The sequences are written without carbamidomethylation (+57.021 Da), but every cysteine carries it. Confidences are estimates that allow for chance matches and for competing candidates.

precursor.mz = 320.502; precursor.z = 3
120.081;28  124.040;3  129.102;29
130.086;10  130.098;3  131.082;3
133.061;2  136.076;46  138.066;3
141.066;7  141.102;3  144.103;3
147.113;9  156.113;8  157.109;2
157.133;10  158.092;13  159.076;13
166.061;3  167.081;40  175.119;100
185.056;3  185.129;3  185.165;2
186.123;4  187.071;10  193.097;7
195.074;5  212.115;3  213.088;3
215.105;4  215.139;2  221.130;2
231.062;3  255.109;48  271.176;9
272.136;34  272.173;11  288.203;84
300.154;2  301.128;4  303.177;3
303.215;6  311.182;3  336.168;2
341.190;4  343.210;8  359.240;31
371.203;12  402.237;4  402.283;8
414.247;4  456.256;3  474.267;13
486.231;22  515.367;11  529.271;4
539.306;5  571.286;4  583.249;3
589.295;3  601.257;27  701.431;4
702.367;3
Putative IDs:
1) DRVDDALR [secure]
Share of listed intensity explained: 60%
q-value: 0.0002
Peak labels:
120.081;28 [unassigned]  124.040;3 [unassigned]  129.102;29 [unassigned]
130.086;10 [unassigned]  130.098;3 [unassigned]  131.082;3 [unassigned]
133.061;2 [unassigned]  136.076;46 [unassigned]  138.066;3 [unassigned]
141.066;7 [unassigned]  141.102;3 [unassigned]  144.103;3 [unassigned]
147.113;9 [unassigned]  156.113;8 [unassigned]  157.109;2 [y1-H2O+]
157.133;10 [int(AL-CO)]  158.092;13 [y1-NH3+]  159.076;13 [int(DA-CO)]
166.061;3 [unassigned]  167.081;40 [unassigned]  175.119;100 [y1+]
185.056;3 [unassigned]  185.129;3 [int(AL)]  185.165;2 [unassigned]
186.123;4 [unassigned]  187.071;10 [int(DA)]  193.097;7 [unassigned]
195.074;5 [unassigned]  212.115;3 [unassigned]  213.088;3 [unassigned]
215.105;4 [int(VD)]  215.139;2 [unassigned]  221.130;2 [unassigned]
231.062;3 [int(DD)]  255.109;48 [b2-NH3+]  271.176;9 [y2-NH3+]
272.136;34 [b2+]  272.173;11 [unassigned]  288.203;84 [y2+]
300.154;2 [int(DAL)]  301.128;4 [unassigned]  303.177;3 [unassigned]
303.215;6 [unassigned]  311.182;3 [unassigned]  336.168;2 [y6-NH3++]
341.190;4 [unassigned]  343.210;8 [a3+]  359.240;31 [y3+]
371.203;12 [b3+]  402.237;4 [unassigned]  402.283;8 [unassigned]
414.247;4 [unassigned]  456.256;3 [y4-H2O+]  474.267;13 [y4+]
486.231;22 [b4+]  515.367;11 [unassigned]  529.271;4 [unassigned]
539.306;5 [unassigned]  571.286;4 [y5-H2O+]  583.249;3 [b5-H2O+]
589.295;3 [y5+]  601.257;27 [b5+]  701.431;4 [unassigned]
702.367;3 [unassigned]

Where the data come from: Cleaved with trypsin. Instrument used: Q Exactive HF. Fragmentation used: HCD.